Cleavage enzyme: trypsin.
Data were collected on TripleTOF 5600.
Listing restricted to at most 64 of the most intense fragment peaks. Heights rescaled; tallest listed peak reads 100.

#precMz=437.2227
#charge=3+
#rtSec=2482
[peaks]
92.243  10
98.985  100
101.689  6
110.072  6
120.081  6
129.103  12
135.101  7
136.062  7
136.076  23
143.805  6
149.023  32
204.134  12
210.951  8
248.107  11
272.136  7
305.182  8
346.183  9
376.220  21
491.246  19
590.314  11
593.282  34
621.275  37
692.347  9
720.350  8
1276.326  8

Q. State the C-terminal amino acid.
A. Lysine, K.

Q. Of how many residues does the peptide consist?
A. Length: 11 residues.

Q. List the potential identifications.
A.
1. RDWYVVDATGK (0.99)

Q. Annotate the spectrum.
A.
- b4, 621.275
- a4, 593.282
- imm. Y, 136.076
- y4, 376.220
- y5, 491.246
- y1-H2O, 129.103
- y2, 204.134
- y6, 590.314
- a5, 692.347
- y3, 305.182
- b5, 720.350
- b2, 272.136